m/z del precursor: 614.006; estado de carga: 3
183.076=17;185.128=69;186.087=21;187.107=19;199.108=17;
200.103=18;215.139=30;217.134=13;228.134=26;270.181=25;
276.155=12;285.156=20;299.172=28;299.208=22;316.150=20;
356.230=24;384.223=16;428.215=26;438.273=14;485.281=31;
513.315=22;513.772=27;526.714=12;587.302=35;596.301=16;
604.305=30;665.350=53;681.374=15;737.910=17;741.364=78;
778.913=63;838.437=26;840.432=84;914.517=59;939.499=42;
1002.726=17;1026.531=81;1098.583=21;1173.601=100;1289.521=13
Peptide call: LAVGGLGVFSVVHEQATR
Estimated confidence: confident, 99%
Chemical formula: C82H134N24O24 | Monoisotopic mass: 1839.0003 Da | Explained intensity: 60% | Bonds covered: 9 of 17 | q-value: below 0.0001 | From protein: SPOR domain-containing protein (CT1827, Q8KBG0) | Position in protein: 86-103 | Organism: Chlorobaculum tepidum | Observed mass: 1838.996 Da | Order not fixed by the main ion series: L1-A2, G4-L6, G7-V8, E14-R18
Annotated peaks:
b2: 185.128
int SV: 187.107
int QA: 200.103
int AVG: 228.134
int LGV: 270.181
int AVGG: 285.156
y9^2: 513.772
y10^2: 587.302
y5: 604.305
y12^2: 665.350
y6: 741.364
y15^2: 778.913
y7: 840.432
y8: 939.499
y9: 1026.531
y10: 1173.601

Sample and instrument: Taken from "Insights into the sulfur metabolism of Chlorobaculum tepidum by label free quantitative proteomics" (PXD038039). Origin (species): Chlorobaculum tepidum TLS. The sample: material: whole cell lysate; time: 40 hours post incubation. Protease for the digest: trypsin. Peptide fragmentation: HCD.